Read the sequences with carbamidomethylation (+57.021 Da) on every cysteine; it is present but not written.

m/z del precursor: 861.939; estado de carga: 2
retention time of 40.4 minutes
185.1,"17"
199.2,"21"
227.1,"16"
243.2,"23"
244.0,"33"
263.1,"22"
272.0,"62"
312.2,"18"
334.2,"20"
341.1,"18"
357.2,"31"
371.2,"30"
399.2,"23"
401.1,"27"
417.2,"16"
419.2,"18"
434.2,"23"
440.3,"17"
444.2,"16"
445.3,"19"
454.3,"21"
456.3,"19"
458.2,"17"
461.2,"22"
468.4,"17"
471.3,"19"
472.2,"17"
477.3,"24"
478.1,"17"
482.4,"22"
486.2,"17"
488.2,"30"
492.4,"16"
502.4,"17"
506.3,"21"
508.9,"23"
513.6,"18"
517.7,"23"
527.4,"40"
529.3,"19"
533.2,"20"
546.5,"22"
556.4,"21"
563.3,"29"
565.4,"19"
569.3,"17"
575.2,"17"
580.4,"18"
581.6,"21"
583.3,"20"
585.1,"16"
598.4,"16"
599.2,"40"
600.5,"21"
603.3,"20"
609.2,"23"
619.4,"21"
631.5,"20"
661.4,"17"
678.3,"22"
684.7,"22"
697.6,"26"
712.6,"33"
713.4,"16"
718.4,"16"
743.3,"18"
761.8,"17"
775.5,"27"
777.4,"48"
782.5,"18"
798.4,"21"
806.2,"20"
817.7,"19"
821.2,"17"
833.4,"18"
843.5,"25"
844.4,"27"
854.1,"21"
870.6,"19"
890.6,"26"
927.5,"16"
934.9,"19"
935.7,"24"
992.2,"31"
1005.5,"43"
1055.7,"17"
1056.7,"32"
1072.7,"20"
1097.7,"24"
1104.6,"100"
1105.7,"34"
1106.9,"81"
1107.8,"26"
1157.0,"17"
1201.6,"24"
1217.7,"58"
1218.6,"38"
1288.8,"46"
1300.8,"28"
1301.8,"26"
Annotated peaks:
434.2  y3 +MKR
563.3  y4 +E
678.3  y5 +D
777.4  y6 +V
890.6  y7 +L
1005.5  y8 +D
1104.6  y9 +V
1217.7  y10 +I
1288.8  y11 +A
334.2  b3 +FAD
506.3  b5 +TA
619.4  b6 +I
718.4  b7 +V
833.4  b8 +D
661.4  y5-NH3
488.2  b5-H2O
417.2  b4-H2O or y3-NH3
1105.7  y9 iso1
1218.6  y10 iso1
Shortlist: {"FADTAIVDLVDEMKR": 0.99}
Modified residues: none
Elemental formula: C75H123N19O25S
Bond coverage: 10 of 14
Precursor neutral mass: 1721.863 Da
Order not fixed by the main ion series: F1-D3, M13-R15

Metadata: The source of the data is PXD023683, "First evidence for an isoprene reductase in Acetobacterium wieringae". Pooled cell aggregates bead-beaten, 30 kDa filter washed, FASP with DTT/iodoacetamide and trypsin; nanoLC C18 30 min gradient, Orbitrap Fusion Lumos positive ESI data-dependent acquisition, label-free. Experimental condition: organism: enrichment culture (Acetobacterium wieringae and Comamonas sp.); material: cells; medium: H2/bicarbonate minimal medium; treatment: isoprene; time: 10 days. The proteins underwent trypsin digestion. Precursors were fragmented using HCD; instrument: Orbitrap Fusion Lumos. Low-resolution MS/MS; allow 0.5 m/z on fragment masses.